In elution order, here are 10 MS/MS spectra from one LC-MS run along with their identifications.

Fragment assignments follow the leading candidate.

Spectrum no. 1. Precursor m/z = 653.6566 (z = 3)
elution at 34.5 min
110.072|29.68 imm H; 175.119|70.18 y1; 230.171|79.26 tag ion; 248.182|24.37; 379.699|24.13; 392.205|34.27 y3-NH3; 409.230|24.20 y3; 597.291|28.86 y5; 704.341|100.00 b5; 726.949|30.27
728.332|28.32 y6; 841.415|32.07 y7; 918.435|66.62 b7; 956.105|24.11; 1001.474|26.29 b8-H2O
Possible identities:
* [TMT6plex]-SSENGVDTVIMGMPHR - 90%
Precursor error: -3.7 ppm; Explained intensity: 83%; Protein: 2-oxoglutarate dehydrogenase complex component E1 (ogdha, A0A8M2BJT5); Protein positions: 329-344; Neutral mass: 1957.948 Da

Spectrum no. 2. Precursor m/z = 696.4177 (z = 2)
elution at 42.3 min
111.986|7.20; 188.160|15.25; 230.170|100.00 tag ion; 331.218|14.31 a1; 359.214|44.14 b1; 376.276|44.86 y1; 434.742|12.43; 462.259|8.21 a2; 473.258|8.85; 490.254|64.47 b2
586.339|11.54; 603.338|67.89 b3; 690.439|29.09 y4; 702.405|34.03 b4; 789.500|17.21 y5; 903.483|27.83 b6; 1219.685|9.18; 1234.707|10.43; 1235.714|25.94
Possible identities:
* [TMT6plex]-EMLVSNLK[TMT6plex] - 99%
Precursor error: -3.7 ppm; Explained intensity: 82%; Protein: Aspartate aminotransferase, mitochondrial (got2a, Q7SYK7); Protein positions: 354-361; Neutral mass: 1390.821 Da

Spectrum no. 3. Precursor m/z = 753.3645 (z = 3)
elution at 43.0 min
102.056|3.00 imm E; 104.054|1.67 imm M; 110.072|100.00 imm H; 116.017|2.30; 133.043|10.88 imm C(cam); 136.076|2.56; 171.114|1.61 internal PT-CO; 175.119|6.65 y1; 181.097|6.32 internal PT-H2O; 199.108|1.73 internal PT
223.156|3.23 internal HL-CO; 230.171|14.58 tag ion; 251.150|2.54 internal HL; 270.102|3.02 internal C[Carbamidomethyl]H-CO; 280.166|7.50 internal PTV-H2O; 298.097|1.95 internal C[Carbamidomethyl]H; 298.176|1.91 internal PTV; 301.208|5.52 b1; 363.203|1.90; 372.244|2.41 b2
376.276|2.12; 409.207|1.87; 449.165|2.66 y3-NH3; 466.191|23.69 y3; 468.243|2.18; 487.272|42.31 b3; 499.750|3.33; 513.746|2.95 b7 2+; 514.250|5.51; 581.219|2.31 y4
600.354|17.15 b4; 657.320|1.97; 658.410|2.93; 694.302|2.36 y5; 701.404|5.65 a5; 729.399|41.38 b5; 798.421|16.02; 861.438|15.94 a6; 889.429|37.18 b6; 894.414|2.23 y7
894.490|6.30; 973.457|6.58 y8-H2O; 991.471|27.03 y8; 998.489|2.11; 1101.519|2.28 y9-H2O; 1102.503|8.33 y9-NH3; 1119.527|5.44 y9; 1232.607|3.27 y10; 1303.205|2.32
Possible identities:
* [TMT6plex]-AADIEC[Carbamidomethyl]HLQPTVIDC[Carbamidomethyl]MR - 99%
Precursor error: -6.2 ppm; Explained intensity: 89%; Protein: Serotransferrin (tfa, B8JL43); Protein positions: 45-61; Neutral mass: 2257.072 Da

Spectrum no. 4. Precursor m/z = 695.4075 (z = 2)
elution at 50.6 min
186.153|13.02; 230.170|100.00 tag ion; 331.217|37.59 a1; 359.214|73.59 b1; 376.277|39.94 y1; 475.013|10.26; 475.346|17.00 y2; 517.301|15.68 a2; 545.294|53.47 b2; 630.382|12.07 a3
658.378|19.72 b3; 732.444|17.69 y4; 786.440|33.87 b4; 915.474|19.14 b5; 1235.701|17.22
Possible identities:
* [TMT6plex]-EWLQEVK[TMT6plex] - 99%
Precursor error: -4.7 ppm; Explained intensity: 92%; Protein: Aspartate aminotransferase, mitochondrial (got2a, Q7SYK7); Protein positions: 337-343; Neutral mass: 1388.800 Da

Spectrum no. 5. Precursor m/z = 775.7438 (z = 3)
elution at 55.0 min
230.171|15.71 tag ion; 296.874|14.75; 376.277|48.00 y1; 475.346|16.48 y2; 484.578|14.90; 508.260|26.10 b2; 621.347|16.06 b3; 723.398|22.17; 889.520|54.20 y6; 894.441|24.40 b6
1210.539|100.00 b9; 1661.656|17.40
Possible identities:
* [TMT6plex]-DYLTGDNSDIIPTDTVK[TMT6plex] - 90%
Precursor error: -2.5 ppm; Explained intensity: 81%; Protein: Uricase (uox, Q6DG85); Protein positions: 51-67; Neutral mass: 2324.210 Da

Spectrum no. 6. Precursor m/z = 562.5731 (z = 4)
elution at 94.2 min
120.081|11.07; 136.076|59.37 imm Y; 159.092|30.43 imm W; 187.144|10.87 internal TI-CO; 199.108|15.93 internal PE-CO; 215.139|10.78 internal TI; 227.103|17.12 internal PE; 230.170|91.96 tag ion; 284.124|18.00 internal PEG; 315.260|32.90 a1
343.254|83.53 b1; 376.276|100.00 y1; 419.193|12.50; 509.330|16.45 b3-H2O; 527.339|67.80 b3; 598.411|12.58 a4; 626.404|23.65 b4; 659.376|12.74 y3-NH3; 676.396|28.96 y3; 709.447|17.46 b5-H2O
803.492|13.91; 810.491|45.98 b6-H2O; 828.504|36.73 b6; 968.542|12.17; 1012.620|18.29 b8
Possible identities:
* [TMT6plex]-LPSVTTIAIPEGYNWK[TMT6plex] - 90%
Precursor error: -3.7 ppm; Explained intensity: 94%; Protein: Alanine--glyoxylate aminotransferase (agxtb, Q6PHK4); Protein positions: 349-364; Neutral mass: 2246.263 Da

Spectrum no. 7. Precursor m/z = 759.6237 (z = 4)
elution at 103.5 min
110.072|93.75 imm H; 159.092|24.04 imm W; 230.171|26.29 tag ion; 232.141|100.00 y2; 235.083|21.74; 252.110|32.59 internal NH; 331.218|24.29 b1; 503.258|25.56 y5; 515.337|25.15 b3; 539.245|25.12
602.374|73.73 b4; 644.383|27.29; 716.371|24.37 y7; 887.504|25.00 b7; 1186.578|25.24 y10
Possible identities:
* [TMT6plex]-TLASVGEPINHEAWDWFHNVVGDGR - 90%
Precursor error: -7.6 ppm; Explained intensity: 87%; Protein: Acetyl-coenzyme A synthetase (acss1, F1QYS7); Protein positions: 416-440; Neutral mass: 3034.466 Da

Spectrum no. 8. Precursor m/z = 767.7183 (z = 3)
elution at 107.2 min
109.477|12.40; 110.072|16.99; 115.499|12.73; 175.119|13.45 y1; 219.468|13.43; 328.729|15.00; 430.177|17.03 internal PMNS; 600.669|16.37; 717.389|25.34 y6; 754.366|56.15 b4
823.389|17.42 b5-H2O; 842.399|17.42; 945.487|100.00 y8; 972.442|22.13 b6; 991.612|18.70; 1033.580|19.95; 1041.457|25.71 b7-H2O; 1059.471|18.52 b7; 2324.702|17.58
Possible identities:
* [TMT6plex]-EMYTSMSALIPMNSIIDR - 90%
Precursor error: -3.8 ppm; Explained intensity: 65%; Protein: 1,4-alpha-glucan branching enzyme (gbe1b, A0AB32T5K7); Protein positions: 483-500; Neutral mass: 2300.133 Da

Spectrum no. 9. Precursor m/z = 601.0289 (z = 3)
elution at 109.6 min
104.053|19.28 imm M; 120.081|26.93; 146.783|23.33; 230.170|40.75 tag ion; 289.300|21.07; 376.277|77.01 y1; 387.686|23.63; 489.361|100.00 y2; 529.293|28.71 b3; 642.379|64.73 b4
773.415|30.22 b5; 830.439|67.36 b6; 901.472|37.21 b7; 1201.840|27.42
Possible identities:
* [TMT6plex]-QGNLMGALQAVLK[TMT6plex] - 99%
Precursor error: -2.7 ppm; Explained intensity: 79%; Protein: Actin-related protein 2/3 complex subunit 5 (arpc5b, Q7ZWH4); Protein positions: 47-59; Neutral mass: 1800.065 Da

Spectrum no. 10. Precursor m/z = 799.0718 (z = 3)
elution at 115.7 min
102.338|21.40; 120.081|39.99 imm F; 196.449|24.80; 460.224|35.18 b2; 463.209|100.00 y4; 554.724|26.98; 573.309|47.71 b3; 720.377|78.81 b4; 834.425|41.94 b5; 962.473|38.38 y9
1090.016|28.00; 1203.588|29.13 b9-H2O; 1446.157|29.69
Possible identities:
* [TMT6plex]-DDLFNTNATIVATLVDGC[Carbamidomethyl]AR - 90%
Precursor error: -4.9 ppm; Explained intensity: 76%; Protein: Malate dehydrogenase (mdh2, Q7T334); Protein positions: 110-129; Neutral mass: 2394.194 Da

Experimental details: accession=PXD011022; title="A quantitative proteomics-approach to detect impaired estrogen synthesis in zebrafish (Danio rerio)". Sample origin: Danio rerio. Sample details: material: liver; time: 21 days exposure. Proteins were subjected to digestion with trypsin. The measurements were made on Q Exactive.